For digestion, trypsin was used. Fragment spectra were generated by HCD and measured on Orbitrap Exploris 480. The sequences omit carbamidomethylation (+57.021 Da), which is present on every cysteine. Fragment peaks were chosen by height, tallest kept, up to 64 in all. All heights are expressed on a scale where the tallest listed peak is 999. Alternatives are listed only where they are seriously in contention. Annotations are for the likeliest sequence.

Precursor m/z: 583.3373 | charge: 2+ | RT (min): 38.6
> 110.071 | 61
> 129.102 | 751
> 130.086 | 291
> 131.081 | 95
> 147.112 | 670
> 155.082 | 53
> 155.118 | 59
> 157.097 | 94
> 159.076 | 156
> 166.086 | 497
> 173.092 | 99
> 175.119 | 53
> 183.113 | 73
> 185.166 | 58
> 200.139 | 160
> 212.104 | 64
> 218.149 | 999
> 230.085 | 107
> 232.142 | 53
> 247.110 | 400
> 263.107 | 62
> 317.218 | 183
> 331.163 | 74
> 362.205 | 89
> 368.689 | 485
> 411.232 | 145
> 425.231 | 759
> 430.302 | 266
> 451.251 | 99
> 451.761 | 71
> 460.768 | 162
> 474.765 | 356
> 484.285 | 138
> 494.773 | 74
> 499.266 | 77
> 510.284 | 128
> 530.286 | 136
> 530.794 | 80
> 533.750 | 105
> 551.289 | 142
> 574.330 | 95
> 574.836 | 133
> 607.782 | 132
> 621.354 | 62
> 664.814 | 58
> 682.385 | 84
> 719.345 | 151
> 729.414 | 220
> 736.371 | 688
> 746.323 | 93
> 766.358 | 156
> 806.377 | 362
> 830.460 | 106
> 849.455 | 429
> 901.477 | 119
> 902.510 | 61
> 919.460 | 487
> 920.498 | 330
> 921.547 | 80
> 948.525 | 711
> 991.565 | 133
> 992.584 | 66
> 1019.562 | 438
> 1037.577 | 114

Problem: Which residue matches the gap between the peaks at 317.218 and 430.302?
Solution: The interval measures 113.084 and matches leucine or isoleucine (L/I), residue mass 113.084.

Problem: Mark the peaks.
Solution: imm. H = 110.071, y1-H2O = 129.102, y1-NH3 = 130.086, y1 = 147.112, a2 = 185.166, y2-H2O = 200.139, y2 = 218.149, y3 = 317.218, b6^2 = 368.689, b7^2 = 425.231, y4 = 430.302, b8^2 = 474.765, b4 = 484.285, b9^2 = 510.284, p-H2O^2 = 574.330, p-H2O^2 M+1 = 574.836, y6 = 682.385, b6-NH3 = 719.345, b6 = 736.371, b7 = 849.455, b8 = 948.525, a9 = 991.565, b9 = 1019.562

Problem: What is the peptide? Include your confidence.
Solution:
1) VLRDHDLVAK (prob. 99%)

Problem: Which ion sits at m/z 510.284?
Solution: What appears at m/z 510.284 is b9^2, namely the first 9 residues (VLRDHDLVA), charge 2+.

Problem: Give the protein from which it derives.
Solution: Nitrogen regulatory IIA Ntr protein (ptsN, Q1MM86, Rhizobium johnstonii), residues 122 to 131 (not unique: other genes encoding it, 3).

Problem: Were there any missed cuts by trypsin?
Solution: The count is 1, after R3.

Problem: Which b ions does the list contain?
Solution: b4, b6, b7, b8 and b9.